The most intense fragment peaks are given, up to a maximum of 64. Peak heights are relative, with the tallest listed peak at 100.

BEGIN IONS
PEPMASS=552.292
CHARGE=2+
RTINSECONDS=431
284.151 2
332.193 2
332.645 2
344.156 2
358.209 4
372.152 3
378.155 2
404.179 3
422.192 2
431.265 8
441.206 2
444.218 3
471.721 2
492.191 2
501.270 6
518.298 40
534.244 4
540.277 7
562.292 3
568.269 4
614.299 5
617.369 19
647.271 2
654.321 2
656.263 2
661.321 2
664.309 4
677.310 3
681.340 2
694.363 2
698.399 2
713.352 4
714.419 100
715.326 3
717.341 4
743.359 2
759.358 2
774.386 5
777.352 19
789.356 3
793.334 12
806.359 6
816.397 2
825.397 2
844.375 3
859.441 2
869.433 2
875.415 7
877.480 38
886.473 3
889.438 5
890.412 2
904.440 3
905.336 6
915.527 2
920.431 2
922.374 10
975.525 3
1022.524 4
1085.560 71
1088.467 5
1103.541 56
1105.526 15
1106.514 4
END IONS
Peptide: EPYPVSGAKR
Probability: 0.99
Other candidates: -
PTMs: none | Calculated mass: 1102.5771 Da | Cleavages seen: 5 of 9 | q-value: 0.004 | Protein's organism: Homo sapiens | Measured neutral mass: 1102.569 Da
What each peak is: y4 = 431.265, y5 = 518.298, y6 = 617.369, y7 = 714.419, y8 = 877.480, y5-NH3 = 501.270, b3-H2O = 372.152, b5-H2O = 568.269

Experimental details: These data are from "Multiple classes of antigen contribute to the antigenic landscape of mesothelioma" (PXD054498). The analysed material came from Homo sapiens. The sample: material: pleural effusion cells; clinical group: epithelioid malignant pleural mesothelioma; extract: HLA class I peptides (W6/32 immunoprecipitation). Peptides analyzed as is, no protease digest. Acquired on Bruker Daltonics timsTOF series.